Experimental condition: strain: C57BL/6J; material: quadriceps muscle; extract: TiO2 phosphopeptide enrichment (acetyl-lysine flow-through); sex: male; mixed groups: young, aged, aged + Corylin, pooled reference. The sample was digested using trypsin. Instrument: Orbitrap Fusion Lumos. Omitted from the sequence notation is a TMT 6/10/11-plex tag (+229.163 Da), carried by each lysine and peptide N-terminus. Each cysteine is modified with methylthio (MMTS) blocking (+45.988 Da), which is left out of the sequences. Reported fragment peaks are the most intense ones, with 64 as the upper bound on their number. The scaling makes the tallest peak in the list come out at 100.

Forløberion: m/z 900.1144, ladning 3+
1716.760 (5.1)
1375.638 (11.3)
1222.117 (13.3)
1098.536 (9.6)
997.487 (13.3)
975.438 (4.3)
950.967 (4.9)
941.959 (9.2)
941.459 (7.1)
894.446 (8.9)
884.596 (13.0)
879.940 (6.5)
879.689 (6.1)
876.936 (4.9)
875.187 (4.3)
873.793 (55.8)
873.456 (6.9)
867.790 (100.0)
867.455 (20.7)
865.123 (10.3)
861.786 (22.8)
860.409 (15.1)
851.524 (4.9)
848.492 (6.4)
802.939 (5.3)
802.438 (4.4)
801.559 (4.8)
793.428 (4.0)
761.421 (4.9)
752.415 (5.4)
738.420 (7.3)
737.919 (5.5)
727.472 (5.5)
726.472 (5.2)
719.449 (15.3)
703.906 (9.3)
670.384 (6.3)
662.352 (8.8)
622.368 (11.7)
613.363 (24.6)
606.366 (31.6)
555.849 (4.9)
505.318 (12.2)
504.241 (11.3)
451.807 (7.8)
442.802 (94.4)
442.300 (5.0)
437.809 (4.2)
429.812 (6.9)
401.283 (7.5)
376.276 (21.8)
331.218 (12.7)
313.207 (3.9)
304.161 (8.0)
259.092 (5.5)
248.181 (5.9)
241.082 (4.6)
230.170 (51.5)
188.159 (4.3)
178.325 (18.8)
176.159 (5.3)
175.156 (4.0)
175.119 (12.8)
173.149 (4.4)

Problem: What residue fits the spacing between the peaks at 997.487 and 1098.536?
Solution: Between the peaks lies a gap of 101.049, matching threonine (T), for which the residue mass is 101.048.

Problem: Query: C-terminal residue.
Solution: Lysine, i.e. K.

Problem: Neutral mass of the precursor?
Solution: That works out to 2697.321 Da: (m/z − 1.00728) × 3.

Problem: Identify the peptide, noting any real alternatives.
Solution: TIKT(ph)PEDGGYTCEITEK
Chance of being right: 0.99

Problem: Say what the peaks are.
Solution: b4-H3PO4++ (442.802), tag ion (230.170), y3 (606.366), b7-H3PO4++ (613.363), y1 (376.276), parent-H3PO4+++ (867.455), y4 (719.449), y6 (997.487), b4-H3PO4 (884.596), b1 (331.218), y2 (505.318), y10 (1375.638), y7 (1098.536), b13-H3PO4++ isotope (941.959), parent-NH3+++ (894.446), b7++ (662.352), b3++ (401.283), b13-H3PO4++ (941.459), y5 (848.492), b9-H3PO4++ (670.384), b11-H3PO4++ isotope (802.939), y13 (1716.760), b6-H3PO4++ (555.849), b12-H3PO4++ (876.936), b3 (801.559), b11-H3PO4++ (802.438)

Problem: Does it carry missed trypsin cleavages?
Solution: Yes: after K3 (1 in all).

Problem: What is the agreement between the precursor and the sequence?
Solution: Error -1.4 ppm vs. calculated m/z 900.1156.